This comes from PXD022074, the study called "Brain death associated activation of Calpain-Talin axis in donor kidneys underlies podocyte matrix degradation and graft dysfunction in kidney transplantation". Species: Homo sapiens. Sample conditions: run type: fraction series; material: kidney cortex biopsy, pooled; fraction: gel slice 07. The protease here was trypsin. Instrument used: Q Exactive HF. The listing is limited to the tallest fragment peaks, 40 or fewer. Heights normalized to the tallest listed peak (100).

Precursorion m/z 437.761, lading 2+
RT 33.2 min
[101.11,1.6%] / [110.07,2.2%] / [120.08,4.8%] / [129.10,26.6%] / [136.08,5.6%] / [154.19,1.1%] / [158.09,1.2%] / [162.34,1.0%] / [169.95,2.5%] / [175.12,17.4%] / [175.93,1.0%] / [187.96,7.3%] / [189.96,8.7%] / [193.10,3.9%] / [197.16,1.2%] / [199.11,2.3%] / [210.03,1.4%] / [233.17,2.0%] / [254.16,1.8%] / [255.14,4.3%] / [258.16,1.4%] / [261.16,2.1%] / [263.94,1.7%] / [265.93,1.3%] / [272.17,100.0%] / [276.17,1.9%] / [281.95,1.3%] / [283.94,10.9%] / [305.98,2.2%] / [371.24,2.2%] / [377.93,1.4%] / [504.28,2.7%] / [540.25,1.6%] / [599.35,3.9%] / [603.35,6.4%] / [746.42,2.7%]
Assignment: KFLVDPR (prob. 98%)
Chemical formula: C41H67N11O10 | Calculated mass: 873.5072 Da | Share of listed intensity explained: 64% | Bonds covered: 4 of 6 | Protein: Glycine dehydrogenase (decarboxylating), mitochondrial (GLDC, P23378) | Position in protein: 218-224 | Protein's organism: Homo sapiens | Neutral mass: 873.507 Da
Marked peaks: y_1 +R at 175.12 | y_2 +P at 272.17 | y_5 +LVD at 599.35 | y_6 +F at 746.42 | b_2 +KF at 276.17 | b_5 +LVD at 603.35 | y_1-NH3 at 158.09 | y_2-H2O at 254.16 | y_2-NH3 at 255.14 | b_2-H2O at 258.16 | b_3-H2O at 371.24 | a_1 at 101.11 | int FL-CO at 233.17 | int FL at 261.16 | imm. F at 120.08